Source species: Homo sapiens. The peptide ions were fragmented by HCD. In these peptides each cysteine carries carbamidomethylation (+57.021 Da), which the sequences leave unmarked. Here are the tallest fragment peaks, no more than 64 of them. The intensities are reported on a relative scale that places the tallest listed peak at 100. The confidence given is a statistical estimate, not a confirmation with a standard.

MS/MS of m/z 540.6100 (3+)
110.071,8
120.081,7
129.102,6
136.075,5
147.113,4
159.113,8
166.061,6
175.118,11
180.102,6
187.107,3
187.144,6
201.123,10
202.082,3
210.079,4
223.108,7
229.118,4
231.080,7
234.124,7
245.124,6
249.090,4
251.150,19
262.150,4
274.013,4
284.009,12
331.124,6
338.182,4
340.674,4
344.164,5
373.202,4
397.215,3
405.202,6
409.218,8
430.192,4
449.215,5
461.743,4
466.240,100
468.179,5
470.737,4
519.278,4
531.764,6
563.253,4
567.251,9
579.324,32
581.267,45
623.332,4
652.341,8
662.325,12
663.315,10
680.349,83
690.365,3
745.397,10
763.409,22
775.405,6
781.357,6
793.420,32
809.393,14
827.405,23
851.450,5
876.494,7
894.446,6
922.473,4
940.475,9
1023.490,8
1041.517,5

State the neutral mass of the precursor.
It is 1618.808 Da, since (m/z − 1.00728) × 3 gives that value.

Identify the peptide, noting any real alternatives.
IHSNEVIM[Oxidation]TIGFSR (confidence 0.99)

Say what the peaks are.
y1 (175.118) | y2 (262.150) | y3 (409.218) | y4 (466.240) | y5 (579.324) | y7 (827.405) | b2 (251.150) | b3 (338.182) | b5 (581.267) | b6++ (340.674) | b7 (793.420) | b7++ (397.215) | b8++ (470.737) | y2-NH3 (245.124) | y4-NH3 (449.215) | y7-CH4SO (763.409) | y7-H2O (809.393) | y7-H2O++ (405.202) | y8-CH4SO (876.494) | y8-H2O (922.473) | y8-H2O++ (461.743) | b5-H2O (563.253) | b6-H2O (662.325) | b6-NH3 (663.315) | b7-H2O (775.405) | b9-H2O (1023.490) | precursor-CH4SO+++ (519.278) | int. EV-CO (201.123) | int. SN (202.082) | int. EV (229.118) | int. M[Oxidation]T-H2O (231.080) | int. M[Oxidation]T (249.090) | int. SNE (331.124) | int. SNEV (430.192) | imm H (110.071) | imm F (120.081)

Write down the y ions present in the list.
y1, y2, y3, y4, y5 and y7.

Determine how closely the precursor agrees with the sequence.
theoretical_mz=540.6119; error=-3.4 ppm.